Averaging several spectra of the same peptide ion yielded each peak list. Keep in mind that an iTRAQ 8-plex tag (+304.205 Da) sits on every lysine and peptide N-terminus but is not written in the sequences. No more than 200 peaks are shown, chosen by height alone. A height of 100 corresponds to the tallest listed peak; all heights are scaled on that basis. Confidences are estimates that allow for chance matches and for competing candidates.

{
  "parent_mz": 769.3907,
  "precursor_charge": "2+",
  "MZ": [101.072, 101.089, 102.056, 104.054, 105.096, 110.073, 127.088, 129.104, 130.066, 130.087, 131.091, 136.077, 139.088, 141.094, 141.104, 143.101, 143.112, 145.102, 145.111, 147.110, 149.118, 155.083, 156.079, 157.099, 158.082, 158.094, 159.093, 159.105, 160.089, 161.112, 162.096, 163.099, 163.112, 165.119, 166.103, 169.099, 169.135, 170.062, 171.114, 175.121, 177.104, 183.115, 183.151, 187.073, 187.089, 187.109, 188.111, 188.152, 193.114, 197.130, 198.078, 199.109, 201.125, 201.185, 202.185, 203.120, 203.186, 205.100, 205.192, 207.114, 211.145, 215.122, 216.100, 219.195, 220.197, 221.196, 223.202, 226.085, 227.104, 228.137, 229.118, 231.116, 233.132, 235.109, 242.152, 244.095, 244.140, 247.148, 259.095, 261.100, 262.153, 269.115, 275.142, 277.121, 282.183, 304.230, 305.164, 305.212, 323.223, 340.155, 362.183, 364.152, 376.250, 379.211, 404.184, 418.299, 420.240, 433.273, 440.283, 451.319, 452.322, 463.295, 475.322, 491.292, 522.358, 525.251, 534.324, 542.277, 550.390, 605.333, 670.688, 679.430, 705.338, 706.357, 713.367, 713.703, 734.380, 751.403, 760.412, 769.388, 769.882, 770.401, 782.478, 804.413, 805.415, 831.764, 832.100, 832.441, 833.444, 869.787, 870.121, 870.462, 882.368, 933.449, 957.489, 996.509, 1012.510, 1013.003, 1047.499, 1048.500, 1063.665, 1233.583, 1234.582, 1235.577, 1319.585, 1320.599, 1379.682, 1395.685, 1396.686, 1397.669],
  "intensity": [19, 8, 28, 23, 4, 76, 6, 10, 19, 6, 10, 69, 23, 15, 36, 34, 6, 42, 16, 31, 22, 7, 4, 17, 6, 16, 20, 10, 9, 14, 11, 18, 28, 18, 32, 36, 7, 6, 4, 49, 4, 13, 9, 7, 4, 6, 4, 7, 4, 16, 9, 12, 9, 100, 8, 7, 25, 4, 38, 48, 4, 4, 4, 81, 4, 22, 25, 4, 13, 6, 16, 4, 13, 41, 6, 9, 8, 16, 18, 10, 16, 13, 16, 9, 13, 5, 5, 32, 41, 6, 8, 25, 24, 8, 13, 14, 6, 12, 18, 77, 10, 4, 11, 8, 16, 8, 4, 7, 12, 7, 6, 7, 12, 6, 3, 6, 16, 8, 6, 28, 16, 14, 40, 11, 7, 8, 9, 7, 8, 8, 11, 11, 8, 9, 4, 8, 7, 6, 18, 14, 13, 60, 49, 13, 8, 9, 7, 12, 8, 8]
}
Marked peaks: 175.121 is y1 +R; 379.211 is y3 +GF; 542.277 is y4 +Y; 705.338 is y5 +Y; 804.413 is y6 +V; 933.449 is y7 +E; 1047.499 is y8 +N; 491.292 is b1 +W; 605.333 is b2 +N; 734.380 is b3 +E; 833.444 is b4 +V; 996.509 is b5 +Y; 158.094 is y1-NH3; 305.164 is y2-NH3; 362.183 is y3-NH3; 525.251 is y4-NH3; 463.295 is a1; 769.388 is precursor^2+; 102.056 is Imm-E; 136.077 is Imm-Y; 159.093 is Imm-W; 305.212 is tag ion; 769.882 is precursor^2+ iso1; 805.415 is y6 iso1; 1048.500 is y8 iso1
Ranked matches:
#1 WNEVYYGFR - highly likely
Chemical formula: C67[13C]7H100N17[15N]O18; Calculated monoisotopic mass: 1536.7668 Da; Organism: Escherichia coli; Stretches of unproven order: G7-F8

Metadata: The biological material was derived from Escherichia coli. Fragmentation used: HCD.